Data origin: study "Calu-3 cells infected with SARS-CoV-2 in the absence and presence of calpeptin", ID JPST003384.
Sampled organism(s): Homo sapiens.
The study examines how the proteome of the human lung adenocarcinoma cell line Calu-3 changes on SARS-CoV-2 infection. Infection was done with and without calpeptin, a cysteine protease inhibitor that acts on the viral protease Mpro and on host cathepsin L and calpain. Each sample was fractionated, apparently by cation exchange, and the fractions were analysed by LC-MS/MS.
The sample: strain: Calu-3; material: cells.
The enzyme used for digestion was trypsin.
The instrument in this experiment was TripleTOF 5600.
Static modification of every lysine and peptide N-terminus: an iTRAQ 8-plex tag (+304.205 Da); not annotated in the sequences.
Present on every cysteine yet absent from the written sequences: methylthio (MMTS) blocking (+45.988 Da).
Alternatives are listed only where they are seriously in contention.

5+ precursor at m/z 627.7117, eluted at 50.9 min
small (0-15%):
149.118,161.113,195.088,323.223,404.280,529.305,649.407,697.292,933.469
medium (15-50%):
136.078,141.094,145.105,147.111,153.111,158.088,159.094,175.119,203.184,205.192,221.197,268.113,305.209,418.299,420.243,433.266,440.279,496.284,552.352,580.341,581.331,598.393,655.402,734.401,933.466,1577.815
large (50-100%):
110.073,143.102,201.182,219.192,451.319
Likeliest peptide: SHFEQWGTLTDCVVM[Oxidation]RDPNTK (0.60)
Labelled peaks:
mz,ion
451.32,y1 +K
529.31,b2 +SH
933.47,b5 +FEQ
110.07,imm H
159.09,imm W